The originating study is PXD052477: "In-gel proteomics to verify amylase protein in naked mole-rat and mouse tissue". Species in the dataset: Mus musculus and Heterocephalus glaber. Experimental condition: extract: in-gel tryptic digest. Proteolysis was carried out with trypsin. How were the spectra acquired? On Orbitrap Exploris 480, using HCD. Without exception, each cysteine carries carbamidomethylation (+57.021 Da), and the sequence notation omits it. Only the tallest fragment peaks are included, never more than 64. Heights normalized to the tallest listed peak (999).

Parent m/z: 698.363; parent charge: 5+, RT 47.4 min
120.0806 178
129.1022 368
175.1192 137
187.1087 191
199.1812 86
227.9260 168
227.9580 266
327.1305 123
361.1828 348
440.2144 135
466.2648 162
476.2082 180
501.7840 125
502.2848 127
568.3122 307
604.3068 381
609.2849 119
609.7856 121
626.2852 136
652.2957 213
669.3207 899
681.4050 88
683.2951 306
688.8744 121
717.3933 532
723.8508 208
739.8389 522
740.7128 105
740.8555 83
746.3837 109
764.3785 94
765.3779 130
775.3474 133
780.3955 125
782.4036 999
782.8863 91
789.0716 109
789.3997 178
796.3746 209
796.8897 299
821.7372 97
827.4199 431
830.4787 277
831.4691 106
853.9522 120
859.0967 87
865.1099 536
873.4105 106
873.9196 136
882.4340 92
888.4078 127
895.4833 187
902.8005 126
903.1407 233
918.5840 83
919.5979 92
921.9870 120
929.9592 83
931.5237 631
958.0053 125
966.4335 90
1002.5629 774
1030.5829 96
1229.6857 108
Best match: DVKPDNILLDEQGHAHLTDFNIATIIKDGER, 99%
Modifications: none
Formula: C152H243N43O51
Backbone bonds with an ion: 17 of 30
Precursor neutral mass: 3486.779 Da
Order not fixed by the main ion series: D1-N6, E11-A15, H16-T18, N21-I22, G29-E30
Fragment assignments:
120.0806 178 imm(F)
129.1022 368 unknown
175.1192 137 y1
187.1087 191 a2
199.1812 86 unknown
227.9260 168 unknown
227.9580 266 unknown
327.1305 123 int PDN
361.1828 348 y3
440.2144 135 int PDNI
466.2648 162 y8++
476.2082 180 y4
501.7840 125 y9++
502.2848 127 y9++ isotope
568.3122 307 unknown
604.3068 381 y5
609.2849 119 unknown
609.7856 121 unknown
626.2852 136 unknown
652.2957 213 b6-NH3
669.3207 899 b6
681.4050 88 unknown
683.2951 306 unknown
688.8744 121 y12++
717.3933 532 y6
723.8508 208 unknown
739.8389 522 unknown
740.7128 105 unknown
740.8555 83 unknown
746.3837 109 y13++
764.3785 94 unknown
765.3779 130 b7-NH3
775.3474 133 unknown
780.3955 125 unknown
782.4036 999 b7
782.8863 91 unknown
789.0716 109 y21+++
789.3997 178 y21+++ isotope
796.3746 209 unknown
796.8897 299 unknown
821.7372 97 unknown
827.4199 431 y22+++
830.4787 277 y7
831.4691 106 unknown
853.9522 120 unknown
859.0967 87 unknown
865.1099 536 y23+++
873.4105 106 unknown
873.9196 136 unknown
882.4340 92 unknown
888.4078 127 unknown
895.4833 187 b8
902.8005 126 y24+++
903.1407 233 y24+++ isotope
918.5840 83 unknown
919.5979 92 unknown
921.9870 120 y16++
929.9592 83 unknown
931.5237 631 y8
958.0053 125 unknown
966.4335 90 unknown
1002.5629 774 y9
1030.5829 96 unknown
1229.6857 108 y11